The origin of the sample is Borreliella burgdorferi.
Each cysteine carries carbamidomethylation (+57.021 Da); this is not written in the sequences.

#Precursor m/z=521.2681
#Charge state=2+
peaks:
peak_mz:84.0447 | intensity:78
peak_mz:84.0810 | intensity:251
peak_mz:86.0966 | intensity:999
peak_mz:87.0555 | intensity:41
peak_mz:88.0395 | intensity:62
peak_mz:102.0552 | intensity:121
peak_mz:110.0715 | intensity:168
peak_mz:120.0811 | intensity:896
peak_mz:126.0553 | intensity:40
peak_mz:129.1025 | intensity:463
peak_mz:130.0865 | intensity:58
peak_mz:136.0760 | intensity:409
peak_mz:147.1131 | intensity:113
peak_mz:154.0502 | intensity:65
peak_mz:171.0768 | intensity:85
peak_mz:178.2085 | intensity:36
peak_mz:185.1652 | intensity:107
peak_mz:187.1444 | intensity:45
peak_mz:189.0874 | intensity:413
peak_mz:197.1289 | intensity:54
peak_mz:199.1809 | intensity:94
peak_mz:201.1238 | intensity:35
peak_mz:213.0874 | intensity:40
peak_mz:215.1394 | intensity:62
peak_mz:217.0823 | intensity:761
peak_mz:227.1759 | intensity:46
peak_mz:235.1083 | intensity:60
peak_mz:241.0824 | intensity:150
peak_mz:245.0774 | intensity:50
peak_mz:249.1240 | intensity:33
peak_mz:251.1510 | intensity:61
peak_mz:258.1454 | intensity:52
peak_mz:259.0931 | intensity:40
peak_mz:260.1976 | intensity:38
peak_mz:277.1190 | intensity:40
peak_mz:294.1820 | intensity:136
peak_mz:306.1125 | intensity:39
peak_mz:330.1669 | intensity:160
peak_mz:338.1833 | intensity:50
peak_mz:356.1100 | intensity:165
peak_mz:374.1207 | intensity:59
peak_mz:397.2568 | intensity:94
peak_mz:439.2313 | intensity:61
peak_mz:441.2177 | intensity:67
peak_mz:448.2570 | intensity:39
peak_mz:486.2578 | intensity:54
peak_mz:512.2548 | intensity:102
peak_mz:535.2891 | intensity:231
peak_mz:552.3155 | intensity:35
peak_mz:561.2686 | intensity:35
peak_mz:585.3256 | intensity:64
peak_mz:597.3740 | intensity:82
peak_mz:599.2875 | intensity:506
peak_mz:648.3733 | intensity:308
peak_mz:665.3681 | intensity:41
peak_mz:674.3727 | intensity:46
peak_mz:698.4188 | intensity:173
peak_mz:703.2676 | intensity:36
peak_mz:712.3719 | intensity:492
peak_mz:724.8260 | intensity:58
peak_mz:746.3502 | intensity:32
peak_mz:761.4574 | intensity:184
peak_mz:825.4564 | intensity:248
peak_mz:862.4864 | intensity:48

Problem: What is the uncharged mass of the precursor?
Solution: A neutral mass of 1040.522 Da follows from (m/z − 1.00728) × 2.

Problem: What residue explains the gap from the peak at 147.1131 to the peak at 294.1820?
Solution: The observed gap, 147.0689, agrees with the residue mass of phenylalanine (F), 147.0684.

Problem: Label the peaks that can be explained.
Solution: 84.0447 (immonium E-H2O), 84.0810 (immonium K-NH3), 86.0966 (immonium L/I), 102.0552 (immonium E), 120.0811 (immonium F), 129.1025 (y(1)-H2O), 130.0865 (y(1)-NH3), 147.1131 (y(1)), 189.0874 (a(2)), 199.1809 (internal IL-CO), 201.1238 (internal LS), 217.0823 (b(2)), 227.1759 (internal IL), 294.1820 (y(2)), 306.1125 (internal SAM[Oxidation]), 330.1669 (b(3)), 441.2177 (y(3)), 448.2570 (y(4)-CH4SO), 512.2548 (y(4)), 535.2891 (y(5)-CH4SO), 599.2875 (y(5)), 648.3733 (y(6)-CH4SO), 712.3719 (y(6)), 761.4574 (y(7)-CH4SO), 825.4564 (y(7))

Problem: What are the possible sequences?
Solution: SEILSAM[Oxidation]FK (0.99)

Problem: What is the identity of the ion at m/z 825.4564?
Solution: m/z 825.4564 corresponds to y(7), i.e. the last 7 residues (ILSAMFK), charge 1+.

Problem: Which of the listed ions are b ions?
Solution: b2 and b3.

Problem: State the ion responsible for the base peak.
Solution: That peak, m/z 86.0966, is immonium L/I: the immonium ion of leucine or isoleucine.